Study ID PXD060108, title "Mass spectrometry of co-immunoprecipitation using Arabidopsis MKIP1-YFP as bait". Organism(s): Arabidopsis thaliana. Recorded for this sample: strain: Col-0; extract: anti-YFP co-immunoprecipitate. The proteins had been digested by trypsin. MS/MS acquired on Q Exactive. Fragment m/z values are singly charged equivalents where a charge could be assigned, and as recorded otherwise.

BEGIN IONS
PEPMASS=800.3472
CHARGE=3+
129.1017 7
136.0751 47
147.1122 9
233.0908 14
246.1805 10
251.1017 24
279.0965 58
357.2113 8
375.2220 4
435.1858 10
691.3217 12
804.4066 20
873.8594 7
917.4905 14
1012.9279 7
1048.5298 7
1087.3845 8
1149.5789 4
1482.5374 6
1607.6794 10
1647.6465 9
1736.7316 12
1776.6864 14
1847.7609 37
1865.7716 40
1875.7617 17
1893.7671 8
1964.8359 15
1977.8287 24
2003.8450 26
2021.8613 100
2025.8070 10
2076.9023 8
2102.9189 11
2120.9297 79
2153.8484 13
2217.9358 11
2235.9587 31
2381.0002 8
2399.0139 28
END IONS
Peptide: YDVGVEEAGEYTMILNSDEVK, carrying a calcium ion in place of two protons (+37.947 Da) at an undetermined site
Chance of being right: 90%
Runners-up: none found
Precursor neutral mass: 2398.020 Da
Assignments:
129.1017 → y1-H2O
136.0751 → imm(Y)
147.1122 → y1
246.1805 → y2
251.1017 → a2
279.0965 → b2
357.2113 → y3-H2O
375.2220 → y3
435.1858 → b4
691.3217 → y6
804.4066 → y7
917.4905 → y8
1048.5298 → y9
1087.3845 → b10
1149.5789 → y10
1482.5374 → b13
1607.6794 → y14
1736.7316 → y15
1847.7609 → y16-H2O
1865.7716 → y16
1964.8359 → y17
2003.8450 → y18-H2O
2021.8613 → y18
2102.9189 → y19-H2O
2120.9297 → y19
2153.8484 → b19
2217.9358 → y20-H2O
2235.9587 → y20
2399.0139 → precursor